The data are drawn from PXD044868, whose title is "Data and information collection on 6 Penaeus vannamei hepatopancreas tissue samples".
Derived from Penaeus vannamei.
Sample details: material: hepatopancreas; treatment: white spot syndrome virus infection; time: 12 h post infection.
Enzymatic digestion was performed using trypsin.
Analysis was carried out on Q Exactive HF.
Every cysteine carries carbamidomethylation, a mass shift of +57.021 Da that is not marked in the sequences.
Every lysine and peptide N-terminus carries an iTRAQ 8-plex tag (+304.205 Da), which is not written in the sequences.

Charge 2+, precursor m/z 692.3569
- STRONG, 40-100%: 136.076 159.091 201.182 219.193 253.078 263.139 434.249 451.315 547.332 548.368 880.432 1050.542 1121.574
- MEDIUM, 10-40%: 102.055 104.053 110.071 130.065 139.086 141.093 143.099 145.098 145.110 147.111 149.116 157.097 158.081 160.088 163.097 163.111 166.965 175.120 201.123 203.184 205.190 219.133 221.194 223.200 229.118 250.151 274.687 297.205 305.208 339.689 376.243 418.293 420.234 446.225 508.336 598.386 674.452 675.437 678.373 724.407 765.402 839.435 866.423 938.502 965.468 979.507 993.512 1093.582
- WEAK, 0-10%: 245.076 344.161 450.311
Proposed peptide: EIMSDLGAFP
Assignment confidence: secure, 99%
Alternative assignments: n/a
Modified residues: only the fixed ones | Elemental formula: C55[13C]7H98N13[15N]O19S | Share of listed intensity explained: 28% | Bonds covered: 8 of 9 | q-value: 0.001 | Protein match: Cathepsin D-like protein (C7M84_021052, A0A423SAG9) | Residues: 308-317 | Organism: Penaeus vannamei | Precursor neutral mass: 1382.699 Da | Termini: one end was not made by the enzyme
Peak labels: 102.055 = immonium E, 104.053 = immonium M, 263.139 = y2, 305.208 = tag ion, 434.249 = b1, 547.332 = b2, 678.373 = b3, 765.402 = b4, 880.432 = b5, 993.512 = b6, 1050.542 = b7, 1093.582 = a8, 1121.574 = b8